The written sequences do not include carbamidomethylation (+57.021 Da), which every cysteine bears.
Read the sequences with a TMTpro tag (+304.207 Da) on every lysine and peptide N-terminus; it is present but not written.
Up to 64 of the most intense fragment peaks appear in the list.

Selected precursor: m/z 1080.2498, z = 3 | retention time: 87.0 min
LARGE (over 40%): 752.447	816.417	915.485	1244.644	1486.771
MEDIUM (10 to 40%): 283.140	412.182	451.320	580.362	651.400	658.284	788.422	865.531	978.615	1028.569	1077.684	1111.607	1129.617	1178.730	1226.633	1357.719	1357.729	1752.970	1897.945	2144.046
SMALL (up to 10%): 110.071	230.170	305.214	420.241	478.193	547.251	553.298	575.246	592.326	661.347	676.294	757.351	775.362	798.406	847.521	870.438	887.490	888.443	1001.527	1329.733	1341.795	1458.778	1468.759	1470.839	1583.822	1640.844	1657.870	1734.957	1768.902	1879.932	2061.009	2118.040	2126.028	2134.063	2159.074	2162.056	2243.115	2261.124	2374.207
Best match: DATSHVLTDLEPGQEYTVLLTAEK
Posterior probability: 0.99
Mass error: +0.3 ppm | Bonds covered: 21 of 23 | Precursor neutral mass: 3237.728 Da
Fragment matches: [(1486.771, "b11"), (1244.644, "b9"), (816.417, "b5"), (752.447, "y4"), (915.485, "b6"), (865.531, "y5"), (978.615, "y6"), (1028.569, "b7"), (651.400, "y3"), (2144.046, "b17-18"), (580.362, "y2"), (451.320, "y1"), (1897.945, "b15"), (1752.970, "y13"), (1357.729, "b10"), (412.182, "internal EPGQ"), (1178.730, "y8"), (1077.684, "y7"), (788.422, "a5"), (1129.617, "b8"), (1111.607, "b8-18"), (1226.633, "b9-18"), (283.140, "internal PGQ"), (2243.115, "b18-18"), (110.071, "imm H"), (1458.778, "a11"), (2162.056, "b17"), (2061.009, "b16"), (1468.759, "b11-18"), (798.406, "b5-18"), (575.246, "internal PGQEY"), (1768.902, "b14"), (1341.795, "y9"), (887.490, "a6"), (1329.733, "a10"), (676.294, "internal PGQEYT"), (2261.124, "b18"), (420.241, "b1"), (592.326, "b3"), (1470.839, "y10"), (1734.957, "y13-18"), (2374.207, "b19"), (1879.932, "b15-18"), (1583.822, "b12"), (1640.844, "b13"), (847.521, "y5-18"), (661.347, "b4-18"), (2134.063, "a17"), (305.214, "tag ion"), (478.193, "internal GQEY")]

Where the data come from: Organism: Rattus norvegicus. enzyme=trypsin. The mass spectrometer was Q Exactive HF.